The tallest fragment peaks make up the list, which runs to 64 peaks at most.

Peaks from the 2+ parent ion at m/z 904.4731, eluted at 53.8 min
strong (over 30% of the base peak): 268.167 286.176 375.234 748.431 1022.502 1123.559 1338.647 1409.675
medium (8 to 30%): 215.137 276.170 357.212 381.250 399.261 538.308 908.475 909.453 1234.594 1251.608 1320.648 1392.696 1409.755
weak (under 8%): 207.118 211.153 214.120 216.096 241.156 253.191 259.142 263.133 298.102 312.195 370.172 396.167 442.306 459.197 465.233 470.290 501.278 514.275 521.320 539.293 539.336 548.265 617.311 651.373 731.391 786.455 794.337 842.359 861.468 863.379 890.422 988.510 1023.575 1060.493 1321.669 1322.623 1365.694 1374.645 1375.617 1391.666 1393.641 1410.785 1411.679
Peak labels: 276.17 -> y2, 375.23 -> y3, 538.31 -> y4, 651.37 -> y5, 748.43 -> y6, 908.48 -> y7, 1022.50 -> y8, 1123.56 -> y9, 1251.61 -> y10, 1338.65 -> y11, 1409.68 -> y12, 286.18 -> b3, 399.26 -> b4, 470.29 -> b5, 1060.49 -> b10, 259.14 -> y2-NH3, 1234.59 -> y10-NH3, 617.31 -> y10-H2O++, 1320.65 -> y11-H2O, 1391.67 -> y12-H2O, 268.17 -> b3-H2O, 381.25 -> b4-H2O, 215.14 -> int. IT, 216.10 -> int. SQ
Proposed peptide: AITIASQTNC[Carbamidomethyl]PLYVTR
Match confidence: 99%
Theoretical neutral mass: 1806.9298 Da
Mass error: +1.0 ppm
Bond coverage: 12 of 15

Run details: The sample analysed here came from Oncorhynchus mykiss. The sample: material: posterior intestinal mucosa; treatment: mock exposure (sterile tryptic soya broth); time: 3 days post exposure; extract: FASP tryptic digest. The digest was prepared with trypsin. Spectra were acquired on TripleTOF 5600.